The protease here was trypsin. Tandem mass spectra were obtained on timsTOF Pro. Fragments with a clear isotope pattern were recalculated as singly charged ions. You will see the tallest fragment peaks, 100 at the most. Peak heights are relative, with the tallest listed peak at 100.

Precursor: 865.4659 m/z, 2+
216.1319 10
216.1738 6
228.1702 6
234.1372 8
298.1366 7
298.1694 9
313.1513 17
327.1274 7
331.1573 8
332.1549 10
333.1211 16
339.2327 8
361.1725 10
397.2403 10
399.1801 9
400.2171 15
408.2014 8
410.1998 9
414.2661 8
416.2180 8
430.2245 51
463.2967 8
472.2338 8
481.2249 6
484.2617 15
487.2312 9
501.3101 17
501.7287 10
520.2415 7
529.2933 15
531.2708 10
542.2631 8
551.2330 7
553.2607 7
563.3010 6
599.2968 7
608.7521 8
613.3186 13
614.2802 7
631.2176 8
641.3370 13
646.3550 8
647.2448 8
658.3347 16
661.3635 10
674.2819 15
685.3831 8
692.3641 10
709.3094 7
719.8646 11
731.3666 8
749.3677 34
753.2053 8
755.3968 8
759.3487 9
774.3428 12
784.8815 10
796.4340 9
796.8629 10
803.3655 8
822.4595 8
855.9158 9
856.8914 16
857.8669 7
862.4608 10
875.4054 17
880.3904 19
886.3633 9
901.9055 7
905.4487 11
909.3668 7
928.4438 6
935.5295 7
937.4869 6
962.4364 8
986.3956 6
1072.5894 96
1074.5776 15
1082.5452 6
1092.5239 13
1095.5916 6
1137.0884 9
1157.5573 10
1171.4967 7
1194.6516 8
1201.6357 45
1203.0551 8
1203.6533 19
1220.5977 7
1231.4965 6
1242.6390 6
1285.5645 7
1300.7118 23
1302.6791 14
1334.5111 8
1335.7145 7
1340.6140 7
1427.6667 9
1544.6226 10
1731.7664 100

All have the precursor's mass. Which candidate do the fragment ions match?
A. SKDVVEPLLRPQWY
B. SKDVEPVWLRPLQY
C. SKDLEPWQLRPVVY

Chosen: A (SKDVVEPLLRPQWY). Match counts for b and y ions: 11 for A, 5 for B and 2 for C.

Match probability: 0.99
Peaks accounted for: 749.3677: y5; 862.4608: y6; 1072.5894: y8; 1201.6357: y9; 1300.7118: y10; 216.1319: b2; 331.1573: b3; 430.2245: b4; 529.2933: b5; 658.3347: b6; 755.3968: b7; 313.1513: b3-H2O